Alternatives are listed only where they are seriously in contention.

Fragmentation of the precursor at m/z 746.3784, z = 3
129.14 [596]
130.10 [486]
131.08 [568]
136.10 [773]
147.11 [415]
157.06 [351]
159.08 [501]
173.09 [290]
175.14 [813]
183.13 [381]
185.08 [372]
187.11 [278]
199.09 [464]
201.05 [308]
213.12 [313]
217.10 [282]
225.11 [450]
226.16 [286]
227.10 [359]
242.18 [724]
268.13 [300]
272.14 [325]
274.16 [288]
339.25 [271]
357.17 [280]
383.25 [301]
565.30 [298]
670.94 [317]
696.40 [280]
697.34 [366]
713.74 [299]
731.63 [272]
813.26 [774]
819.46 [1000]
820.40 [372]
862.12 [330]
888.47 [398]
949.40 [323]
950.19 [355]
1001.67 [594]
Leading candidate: LQTGDPTSPIKLS[Phospho]PTSPVYR
Estimated confidence: highly likely
Alternatives: LQTGDPTSPIKLSPTS[Phospho]PVYR (less likely)
Same sequence; the site is what is uncertain.
Chemical formula: C96H158N25O34P
Monoisotopic mass: 2236.1141 Da
Intensity explained: 40%
Bond coverage: 6 of 19
From protein: Microtubule-associated tumor suppressor candidate 2 homolog (Mtus2, Q3UHD3)
Protein positions: 1317-1336
Observed mass: 2236.113 Da
Residues the ladder does not order: L1-Q2, T3-D5, P6-T7, S8-P9, I10-S13, P14-Y19
Peaks accounted for for the leading candidate: y7 at 819.46, y1 at 175.14, y14++ or y15-H3PO4++ at 813.26, imm. Y at 136.10, b2 at 242.18, y8-H3PO4 at 888.47, y7 isotope at 820.40, y1-H2O at 157.06, y15++ at 862.12, y11++ at 670.94, y10-H3PO4++ at 565.30, b7++ at 357.17, b7-NH3 at 696.40

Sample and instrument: The biological source of the sample is Mus musculus. Which instrument? Orbitrap Fusion Lumos. MS2 resolution: low (0.5 m/z tolerance).